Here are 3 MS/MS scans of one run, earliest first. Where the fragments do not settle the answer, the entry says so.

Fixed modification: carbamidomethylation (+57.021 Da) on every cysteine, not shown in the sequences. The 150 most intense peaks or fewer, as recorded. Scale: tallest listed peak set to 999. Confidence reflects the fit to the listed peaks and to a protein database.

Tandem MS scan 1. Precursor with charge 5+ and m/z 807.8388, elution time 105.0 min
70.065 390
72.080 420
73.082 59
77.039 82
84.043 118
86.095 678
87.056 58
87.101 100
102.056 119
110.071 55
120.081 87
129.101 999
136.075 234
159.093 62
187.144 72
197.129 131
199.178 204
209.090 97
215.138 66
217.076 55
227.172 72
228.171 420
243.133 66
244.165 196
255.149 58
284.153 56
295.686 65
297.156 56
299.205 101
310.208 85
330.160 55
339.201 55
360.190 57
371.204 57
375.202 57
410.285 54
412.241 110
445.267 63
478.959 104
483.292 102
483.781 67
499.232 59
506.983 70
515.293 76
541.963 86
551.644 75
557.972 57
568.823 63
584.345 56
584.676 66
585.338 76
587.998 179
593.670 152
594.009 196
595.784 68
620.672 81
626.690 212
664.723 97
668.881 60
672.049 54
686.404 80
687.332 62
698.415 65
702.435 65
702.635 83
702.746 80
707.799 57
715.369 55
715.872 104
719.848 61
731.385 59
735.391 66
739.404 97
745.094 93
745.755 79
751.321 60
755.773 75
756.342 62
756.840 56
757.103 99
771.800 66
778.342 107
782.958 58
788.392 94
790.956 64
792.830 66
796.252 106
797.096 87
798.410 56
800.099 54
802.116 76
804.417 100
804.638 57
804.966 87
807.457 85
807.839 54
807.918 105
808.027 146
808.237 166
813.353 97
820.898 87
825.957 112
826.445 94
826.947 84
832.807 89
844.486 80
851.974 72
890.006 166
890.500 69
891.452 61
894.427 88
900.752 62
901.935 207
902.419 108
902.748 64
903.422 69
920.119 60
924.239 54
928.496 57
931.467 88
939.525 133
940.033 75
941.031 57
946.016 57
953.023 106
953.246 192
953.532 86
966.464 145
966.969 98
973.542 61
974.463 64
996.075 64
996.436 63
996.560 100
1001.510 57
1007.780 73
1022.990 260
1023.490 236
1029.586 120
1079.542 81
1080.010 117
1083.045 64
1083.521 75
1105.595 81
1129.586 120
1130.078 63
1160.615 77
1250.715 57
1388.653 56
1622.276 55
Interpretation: KVPVLVHHDKPLAESQVILEYIDETWENYPILPK plus a sodium ion in place of a proton (+21.982 Da), site not determined
Conf.: low
Matched peaks:
70.065 imm P
72.080 imm V
73.082 imm V iso1
84.043 imm E-H2O
86.095 imm L/I
87.056 imm N
102.056 imm E
110.071 imm H
129.101 y1-H2O
136.075 imm Y
159.093 imm W
228.171 b2
244.165 y2
310.208 b6-NH3++
478.959 b13+++
568.823 b10-NH3++
593.670 b16+++
594.009 b16+++ iso1
626.690 b17+++
745.094 b20+++
804.417 precursor-NH3^5
825.957 b15++
844.486 y7
890.006 b16++
890.500 b16++ iso1
901.935 y14++
939.525 b17++
940.033 b17++ iso1
966.464 y15++
966.969 y15++ iso1
973.542 y8
996.075 b18++
1022.990 y16++
1023.490 y16++ iso1
1079.542 y17++
1250.715 b11

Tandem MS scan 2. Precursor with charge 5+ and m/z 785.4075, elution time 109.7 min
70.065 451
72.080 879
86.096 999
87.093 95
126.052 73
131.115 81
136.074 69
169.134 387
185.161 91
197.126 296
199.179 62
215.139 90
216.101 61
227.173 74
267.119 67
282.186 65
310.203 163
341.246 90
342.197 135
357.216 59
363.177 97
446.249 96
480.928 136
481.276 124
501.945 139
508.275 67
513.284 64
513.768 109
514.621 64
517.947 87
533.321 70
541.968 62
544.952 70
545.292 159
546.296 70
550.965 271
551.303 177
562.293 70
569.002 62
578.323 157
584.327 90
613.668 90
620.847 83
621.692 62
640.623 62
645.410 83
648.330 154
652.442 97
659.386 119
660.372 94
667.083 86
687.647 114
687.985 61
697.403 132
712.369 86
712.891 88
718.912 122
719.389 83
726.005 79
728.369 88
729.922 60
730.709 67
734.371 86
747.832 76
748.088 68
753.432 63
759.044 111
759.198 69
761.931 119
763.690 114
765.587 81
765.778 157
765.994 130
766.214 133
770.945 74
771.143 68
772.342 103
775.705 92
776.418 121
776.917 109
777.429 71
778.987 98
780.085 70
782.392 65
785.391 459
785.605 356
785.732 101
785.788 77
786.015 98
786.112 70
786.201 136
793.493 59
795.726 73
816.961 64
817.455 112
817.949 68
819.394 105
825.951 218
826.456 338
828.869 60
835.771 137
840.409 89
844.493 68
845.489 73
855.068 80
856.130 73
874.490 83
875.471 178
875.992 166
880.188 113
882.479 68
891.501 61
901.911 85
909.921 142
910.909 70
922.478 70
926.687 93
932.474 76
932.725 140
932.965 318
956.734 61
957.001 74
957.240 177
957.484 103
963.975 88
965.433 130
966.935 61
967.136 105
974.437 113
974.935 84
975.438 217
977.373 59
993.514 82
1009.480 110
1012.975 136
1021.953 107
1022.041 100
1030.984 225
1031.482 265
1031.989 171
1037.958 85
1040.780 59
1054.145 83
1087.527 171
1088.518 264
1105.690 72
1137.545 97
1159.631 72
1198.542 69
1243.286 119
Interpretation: none found

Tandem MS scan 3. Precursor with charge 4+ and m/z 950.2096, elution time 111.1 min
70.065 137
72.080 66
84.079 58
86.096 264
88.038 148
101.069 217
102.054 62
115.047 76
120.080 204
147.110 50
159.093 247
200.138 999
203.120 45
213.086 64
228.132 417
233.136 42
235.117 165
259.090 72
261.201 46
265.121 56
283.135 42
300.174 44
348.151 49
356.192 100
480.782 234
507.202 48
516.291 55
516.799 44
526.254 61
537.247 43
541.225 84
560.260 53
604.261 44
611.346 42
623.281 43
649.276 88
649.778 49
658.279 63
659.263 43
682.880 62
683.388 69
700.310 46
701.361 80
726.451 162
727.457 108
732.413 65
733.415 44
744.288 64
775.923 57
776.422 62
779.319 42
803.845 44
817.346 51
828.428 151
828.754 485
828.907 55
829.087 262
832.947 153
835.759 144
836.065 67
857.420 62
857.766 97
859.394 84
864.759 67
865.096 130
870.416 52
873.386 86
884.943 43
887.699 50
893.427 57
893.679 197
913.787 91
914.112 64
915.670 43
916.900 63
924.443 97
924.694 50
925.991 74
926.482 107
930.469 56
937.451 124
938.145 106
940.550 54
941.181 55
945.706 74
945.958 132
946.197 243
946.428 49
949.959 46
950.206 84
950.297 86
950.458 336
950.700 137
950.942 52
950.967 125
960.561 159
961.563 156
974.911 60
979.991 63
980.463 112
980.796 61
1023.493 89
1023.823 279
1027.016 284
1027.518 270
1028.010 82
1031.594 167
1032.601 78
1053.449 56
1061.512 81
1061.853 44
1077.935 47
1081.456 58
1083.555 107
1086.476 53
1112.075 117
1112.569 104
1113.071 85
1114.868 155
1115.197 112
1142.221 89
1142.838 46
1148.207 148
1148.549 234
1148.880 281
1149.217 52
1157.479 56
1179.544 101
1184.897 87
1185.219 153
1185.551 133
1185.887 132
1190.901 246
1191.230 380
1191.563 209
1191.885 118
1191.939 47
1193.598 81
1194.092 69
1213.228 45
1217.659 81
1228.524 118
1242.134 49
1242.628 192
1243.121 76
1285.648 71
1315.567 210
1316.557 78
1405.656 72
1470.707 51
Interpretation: NIQTCLEEAFSPYGISDWNSVFWAPHPGGAAIIK plus a sodium ion in place of a proton (+21.982 Da), site not determined
Conf.: fairly high
Matched peaks:
70.065 imm P
72.080 imm V
86.096 imm L/I
88.038 imm D
101.069 imm Q
102.054 imm E
120.080 imm F
147.110 y1
159.093 imm W
200.138 a2
228.132 b2
235.117 PH internal
348.151 SPY internal
356.192 b3
480.782 y10++
682.880 y13++
683.388 y13++ iso1
726.451 y8
727.457 y8 iso1
732.413 y14++
775.923 y15++
776.422 y15++ iso1
828.428 y23+++
832.947 y16++
857.420 y24+++
859.394 b7
893.427 y32++++
893.679 y32++++ iso1
925.991 y17++
945.706 precursor-H2O++++
945.958 precursor-NH3++++
950.206 precursor++++
950.458 precursor++++ iso1
960.561 y10
961.563 y10 iso1
980.463 y27+++
980.796 y27+++ iso1
1023.493 y28+++
1023.823 y28+++ iso1
1027.016 y19++
1027.518 y19++ iso1
1031.594 y11
1032.601 y11 iso1
1081.456 b9
1083.555 y20++
1112.075 y21++
1112.569 y21++ iso1
1113.071 y21++ iso2
1148.207 y31+++
1148.549 y31+++ iso1
1148.880 y31+++ iso2
1149.217 y31+++ iso3
1190.901 y32+++
1191.230 y32+++ iso1
1191.563 y32+++ iso2
1193.598 y22++
1194.092 y22++ iso1
1217.659 y12
1228.524 b10
1242.134 y23++
1285.648 y24++
1315.567 b11

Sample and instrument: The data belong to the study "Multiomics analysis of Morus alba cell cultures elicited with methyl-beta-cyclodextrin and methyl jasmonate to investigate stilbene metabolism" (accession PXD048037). This one is from Morus alba. Experimental condition: material: suspension culture cells; extract: total protein, phenol extraction, tryptic digest; time: 72 h. Enzymatic digestion was performed using trypsin. How were the spectra acquired? On 6550 iFunnel Q-TOF LC/MS, using CID.